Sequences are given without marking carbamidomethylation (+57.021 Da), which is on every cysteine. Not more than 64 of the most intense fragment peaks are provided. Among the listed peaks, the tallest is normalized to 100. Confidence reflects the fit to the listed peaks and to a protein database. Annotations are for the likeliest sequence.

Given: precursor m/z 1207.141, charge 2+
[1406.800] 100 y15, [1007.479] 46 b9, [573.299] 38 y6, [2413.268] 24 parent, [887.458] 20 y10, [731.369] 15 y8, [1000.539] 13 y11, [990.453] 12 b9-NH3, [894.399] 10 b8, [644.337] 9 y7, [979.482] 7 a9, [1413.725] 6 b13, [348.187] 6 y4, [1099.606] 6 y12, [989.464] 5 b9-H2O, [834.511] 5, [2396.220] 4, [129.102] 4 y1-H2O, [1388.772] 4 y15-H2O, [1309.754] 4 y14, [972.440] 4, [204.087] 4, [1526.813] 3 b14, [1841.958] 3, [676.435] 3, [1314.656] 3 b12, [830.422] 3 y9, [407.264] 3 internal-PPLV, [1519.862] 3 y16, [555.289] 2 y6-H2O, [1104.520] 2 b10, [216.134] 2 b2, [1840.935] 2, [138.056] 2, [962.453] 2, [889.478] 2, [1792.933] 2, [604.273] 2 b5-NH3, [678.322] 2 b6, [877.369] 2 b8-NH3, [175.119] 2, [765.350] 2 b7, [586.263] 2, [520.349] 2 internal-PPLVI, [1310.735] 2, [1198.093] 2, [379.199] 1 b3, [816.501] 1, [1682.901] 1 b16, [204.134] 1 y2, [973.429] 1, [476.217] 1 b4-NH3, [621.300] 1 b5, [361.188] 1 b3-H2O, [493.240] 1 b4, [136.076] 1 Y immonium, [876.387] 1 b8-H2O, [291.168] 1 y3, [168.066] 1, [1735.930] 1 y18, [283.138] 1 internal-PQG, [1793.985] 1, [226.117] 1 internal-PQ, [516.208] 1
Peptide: SKYNQGSEIPPLVIGVSAPQGSGK
Probability correct: 0.99
Mods: none
Chemical formula: C106H173N29O35
Monoisotopic mass: 2412.2649 Da
Intensity explained: 89%
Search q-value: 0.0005
Taxon: Brachypodium distachyon
Measured neutral mass: 2412.267 Da

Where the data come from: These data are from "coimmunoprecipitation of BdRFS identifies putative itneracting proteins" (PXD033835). This one is from Brachypodium distachyon. Recorded for this sample: material: leaf; health: healthy; extract: co-immunoprecipitation eluate, in-gel trypsin digest. Digest: trypsin. Data acquired on Q Exactive HF. The software merged each recognised isotope cluster into one peak at charge 1.